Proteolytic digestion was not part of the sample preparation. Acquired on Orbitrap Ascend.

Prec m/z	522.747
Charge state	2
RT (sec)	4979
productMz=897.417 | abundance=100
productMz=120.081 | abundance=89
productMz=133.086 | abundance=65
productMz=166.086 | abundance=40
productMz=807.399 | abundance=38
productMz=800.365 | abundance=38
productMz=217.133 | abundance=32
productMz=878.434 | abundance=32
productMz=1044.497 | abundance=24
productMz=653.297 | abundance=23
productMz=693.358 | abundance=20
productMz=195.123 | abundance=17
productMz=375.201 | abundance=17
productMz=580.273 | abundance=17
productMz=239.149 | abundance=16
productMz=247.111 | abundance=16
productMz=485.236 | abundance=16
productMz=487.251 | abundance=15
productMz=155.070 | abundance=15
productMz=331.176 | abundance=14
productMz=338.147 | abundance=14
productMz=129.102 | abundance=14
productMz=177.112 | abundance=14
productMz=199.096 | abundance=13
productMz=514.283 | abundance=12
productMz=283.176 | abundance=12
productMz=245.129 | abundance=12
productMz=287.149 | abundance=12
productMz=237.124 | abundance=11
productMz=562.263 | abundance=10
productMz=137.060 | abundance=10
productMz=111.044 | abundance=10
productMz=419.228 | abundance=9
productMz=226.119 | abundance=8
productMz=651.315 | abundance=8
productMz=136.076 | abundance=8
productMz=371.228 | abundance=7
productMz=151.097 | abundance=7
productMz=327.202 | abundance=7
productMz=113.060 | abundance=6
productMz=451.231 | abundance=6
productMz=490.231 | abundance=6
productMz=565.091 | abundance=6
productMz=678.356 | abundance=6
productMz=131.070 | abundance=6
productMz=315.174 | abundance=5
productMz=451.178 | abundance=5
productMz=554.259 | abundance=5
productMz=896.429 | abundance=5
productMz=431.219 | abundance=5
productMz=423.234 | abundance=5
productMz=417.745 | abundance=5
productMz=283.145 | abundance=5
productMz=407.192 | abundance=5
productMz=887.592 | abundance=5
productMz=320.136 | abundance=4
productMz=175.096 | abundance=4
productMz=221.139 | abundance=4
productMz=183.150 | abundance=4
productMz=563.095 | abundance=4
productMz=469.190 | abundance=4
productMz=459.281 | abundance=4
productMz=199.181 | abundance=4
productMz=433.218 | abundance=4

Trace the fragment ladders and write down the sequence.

Precursor m/z = 522.747, charge = 2+, neutral mass = 1043.479 Da.

From the C-terminus, the y series, with water plus one proton (19.018) as its origin:
y2 247.111: +228.093 = possibly D + L/I, or E + V, or M + P, or N + N (order not shown)
y3 375.201: +128.090 = K
y4 490.231: +115.030 = D
y5 653.297: +163.066 = Y
y6 800.365: +147.068 = F
y7 897.417: +97.052 = P
Remaining mass between the last y ion and MH+: 147.07 = F

These singly charged ions give only part of the sequence: FPFYDK(228.093 Da).

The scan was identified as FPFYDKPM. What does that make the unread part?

228.093 Da is PM, whose residues add up to 228.093.
Whole peptide: calculated 1043.479 Da, measured 1043.479.

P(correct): 0.99
Marked peaks:
247.111: y2 +PM
375.201: y3 +K
490.231: y4 +D
653.297: y5 +Y
800.365: y6 +F
897.417: y7 +P
245.129: b2 +FP
217.133: a2
407.192: int. YDK
554.259: int. FYDK
651.315: int. PFYDK
120.081: imm. F
136.076: imm. Y
Apparently also in the isolation window: EAHLELNAF (2+), giving y1 166.086, y2 237.124, b3 338.147, b4 451.231, b5 580.273, b6 693.358, b7 807.399, b8 878.434